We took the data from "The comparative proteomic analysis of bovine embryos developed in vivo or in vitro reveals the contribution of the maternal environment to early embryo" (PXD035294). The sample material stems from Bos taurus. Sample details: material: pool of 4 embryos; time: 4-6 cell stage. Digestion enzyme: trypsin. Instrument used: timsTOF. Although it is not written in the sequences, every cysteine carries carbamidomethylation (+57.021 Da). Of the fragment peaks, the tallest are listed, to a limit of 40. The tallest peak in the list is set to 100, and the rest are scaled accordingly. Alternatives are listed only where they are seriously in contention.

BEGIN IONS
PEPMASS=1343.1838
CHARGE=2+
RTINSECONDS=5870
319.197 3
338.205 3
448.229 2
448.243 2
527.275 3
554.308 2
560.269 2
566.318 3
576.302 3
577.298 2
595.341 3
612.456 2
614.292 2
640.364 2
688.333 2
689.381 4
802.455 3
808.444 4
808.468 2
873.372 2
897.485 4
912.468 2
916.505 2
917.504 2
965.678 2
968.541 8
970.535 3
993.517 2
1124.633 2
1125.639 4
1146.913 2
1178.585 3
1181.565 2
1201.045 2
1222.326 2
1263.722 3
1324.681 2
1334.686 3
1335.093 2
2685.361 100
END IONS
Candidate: VLGGAELSVAAGVAEGQMENILQEATK
Posterior probability: 0.90
Alternatives: nothing close
Modifications: none | Chemical formula: C114H193N31O41S | Calculated monoisotopic mass: 2684.3691 Da | Precursor mass error: -6.0 ppm | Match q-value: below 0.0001 | Measured neutral mass: 2684.353 Da | Order not fixed by the main ion series: V1-E6, S8-A11, G12-V13, A14-E19, A25-K27
Explained peaks: 319.197: y3, 448.243: y4, 527.275: b6, 576.302: y5, 640.364: b7, 689.381: y6, 802.455: y7, 808.468: b9-H2O, 916.505: y8, 968.541: b11, 1124.633: b13, 1334.686: precursor-NH3++, 2685.361: precursor